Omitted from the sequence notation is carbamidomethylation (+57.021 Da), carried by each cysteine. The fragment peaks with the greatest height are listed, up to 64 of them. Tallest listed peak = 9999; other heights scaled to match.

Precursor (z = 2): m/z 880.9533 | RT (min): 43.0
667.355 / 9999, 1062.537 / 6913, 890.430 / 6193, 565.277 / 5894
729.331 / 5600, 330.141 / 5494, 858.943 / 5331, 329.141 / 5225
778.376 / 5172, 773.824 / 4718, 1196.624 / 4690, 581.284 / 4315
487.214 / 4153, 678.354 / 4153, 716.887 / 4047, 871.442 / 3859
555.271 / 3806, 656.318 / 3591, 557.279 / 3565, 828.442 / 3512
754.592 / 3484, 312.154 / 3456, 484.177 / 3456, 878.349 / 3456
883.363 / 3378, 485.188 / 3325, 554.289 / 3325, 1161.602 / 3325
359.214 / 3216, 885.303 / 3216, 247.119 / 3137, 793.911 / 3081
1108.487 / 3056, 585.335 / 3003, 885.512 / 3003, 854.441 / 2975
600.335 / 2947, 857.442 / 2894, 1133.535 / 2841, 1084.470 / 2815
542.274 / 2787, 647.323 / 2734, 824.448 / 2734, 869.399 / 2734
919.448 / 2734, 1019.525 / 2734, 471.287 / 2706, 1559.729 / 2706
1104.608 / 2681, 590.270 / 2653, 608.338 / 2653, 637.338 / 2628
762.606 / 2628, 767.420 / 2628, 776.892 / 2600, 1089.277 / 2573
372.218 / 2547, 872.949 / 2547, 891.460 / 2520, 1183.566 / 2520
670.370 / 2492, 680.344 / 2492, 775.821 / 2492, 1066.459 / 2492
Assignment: DNVVHLNSLITSGYTK
Confidence: 90%
Next best: none close
Elemental formula: C77H125N21O26
Calculated mass: 1759.9105 Da
Precursor error: -10.5 ppm
Cleavages seen: 6 of 15
Fragment assignments:
ion	m/z
y12²⁺	667.355
b5	565.277
b3	329.141
y11	1196.624
b6	678.354
y13²⁺	716.887
y5	555.271
y6	656.318
y10²⁺	542.274

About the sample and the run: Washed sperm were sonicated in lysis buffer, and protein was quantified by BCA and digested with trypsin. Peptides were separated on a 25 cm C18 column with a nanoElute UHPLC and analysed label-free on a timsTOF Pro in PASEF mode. Experimental condition: organism: Macaca fascicularis; material: sperm. The protease used was trypsin. Measured on timsTOF Pro.